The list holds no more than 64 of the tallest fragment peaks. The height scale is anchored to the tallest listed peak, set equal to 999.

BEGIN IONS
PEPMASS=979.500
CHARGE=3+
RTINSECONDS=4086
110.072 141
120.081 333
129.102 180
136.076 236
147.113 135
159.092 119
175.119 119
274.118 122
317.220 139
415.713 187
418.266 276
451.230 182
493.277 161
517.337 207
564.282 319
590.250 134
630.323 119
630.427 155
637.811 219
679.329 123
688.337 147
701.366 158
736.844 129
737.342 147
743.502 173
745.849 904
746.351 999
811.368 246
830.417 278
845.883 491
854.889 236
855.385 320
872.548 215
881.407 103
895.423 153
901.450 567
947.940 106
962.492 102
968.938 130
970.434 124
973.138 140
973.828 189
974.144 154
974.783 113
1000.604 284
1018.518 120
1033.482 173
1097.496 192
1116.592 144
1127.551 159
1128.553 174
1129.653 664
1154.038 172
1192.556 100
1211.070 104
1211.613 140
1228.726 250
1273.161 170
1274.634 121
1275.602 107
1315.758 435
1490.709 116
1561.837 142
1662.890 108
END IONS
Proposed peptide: QT(-h2o)APIHAEAPEFTDMSVEQEILVTGIK (confidence 0.70); QTAPIHAE(-h2o)APEFTDMSVEQEILVTGIK (confidence 0.10); other (confidence 0.20)
Same sequence; the site is what is uncertain.
Neutral mass: 2935.478 Da
Assignments, assuming the first: 110.07 [imm H] | 120.08 [imm F] | 129.10 [y1-H2O] | 147.11 [y1] | 317.22 [y3] | 415.71 [b8²⁺] | 418.27 [y4] | 451.23 [b9²⁺] | 493.28 [b5] | 517.34 [y5] | 564.28 [b11²⁺] | 590.25 [int. PEFTD] | 630.43 [y6] | 637.81 [b12²⁺] | 679.33 [b13-H2O²⁺] | 688.34 [b13²⁺] | 701.37 [b7] | 736.84 [b14-H2O²⁺] | 737.34 [b14-NH3²⁺] | 743.50 [y7] | 745.85 [b14²⁺] | 746.35 [b14²⁺ iso1] | 811.37 [b15²⁺] | 830.42 [b8] | 845.88 [b16-H2O²⁺] | 854.89 [b16²⁺] | 855.39 [b16²⁺ iso1] | 872.55 [y8] | 895.42 [b17-H2O²⁺] | 901.45 [b9] | 968.94 [b18²⁺] | 973.83 [precursor-NH3³⁺] | 1000.60 [y9] | 1018.52 [y18²⁺] | 1097.50 [b20²⁺] | 1127.55 [b11] | 1128.55 [b11 iso1] | 1129.65 [y10] | 1154.04 [b21²⁺] | 1228.73 [y11] | 1274.63 [b12] | 1315.76 [y12] | 1490.71 [b14] | 1561.84 [y14] | 1662.89 [y15]

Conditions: Source species: Scophthalmus maximus. Sample conditions: material: liver lipid droplets; time: 48 hours post-injection; treatment: PBS injection (control). The digestion used trypsin. Instrument and fragmentation method: Q Exactive HF, HCD.